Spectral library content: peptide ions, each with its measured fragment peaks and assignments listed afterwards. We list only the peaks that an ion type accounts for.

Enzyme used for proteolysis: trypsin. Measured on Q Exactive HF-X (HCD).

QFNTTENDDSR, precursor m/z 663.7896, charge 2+
175.122   14 "y1"
188.105   13 "internal NT-CO"
198.090   11 "internal NT-H2O"
216.101   16 "internal NT"
248.142   36 "a2"
258.127   18 "b2-H2O"
259.112   21 "b2-NH3"
262.155   100 "y2"
276.137   14 "b2"
372.171   11 "b3-H2O"
373.157   17 "b3-NH3"
377.183   19 "y3"
474.201   12 "b4-NH3"
606.254   44 "y5"
735.298   62 "y6"
836.347   66 "y7"
937.402   30 "y8"
1047.412   13 "b9-H2O"
1051.439   67 "y9"
Confidence: 0.99

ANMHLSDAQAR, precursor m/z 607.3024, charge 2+
104.055   9 "immonium M"
110.073   72 "immonium H"
169.063   10 "b2-NH3"
175.122   11 "y1"
186.090   49 "b2"
269.110   12 "internal MH"
426.196   26 "a4"
440.230   10 "y8-H2O++"
445.256   35 "y4"
449.236   80 "y8++"
454.193   36 "b4"
514.754   27 "y9++"
539.281   10 "a5"
560.288   11 "y5"
567.276   25 "b5"
571.776   10 "y10++"
598.299   14 "precursor-H2O++"
598.792   23 "precursor-NH3++"
647.318   100 "y6"
742.392   10 "y7-H2O"
760.405   95 "y7"
897.466   46 "y8"
1028.506   10 "y9"
Confidence: 0.90

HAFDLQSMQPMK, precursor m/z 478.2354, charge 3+
101.073   19 "immonium Q"
104.055   9 "immonium M"
110.073   16 "immonium H"
120.083   6 "immonium F"
129.104   100 "y1-H2O"
130.088   6 "y1-NH3"
147.115   17 "y1"
181.111   4 "a2"
209.106   23 "b2"
278.156   8 "y2"
338.164   5 "b3-H2O"
356.176   7 "b3"
375.211   49 "y3"
416.203   3 "y7-H2O++"
471.205   66 "b4"
485.259   6 "y4-H2O"
486.245   13 "y4-NH3"
503.274   3 "y4"
556.297   7 "a5"
584.291   21 "b5"
634.315   6 "y5"
721.348   29 "y6"
799.387   3 "b7"
832.382   8 "y7-NH3"
Confidence: 0.99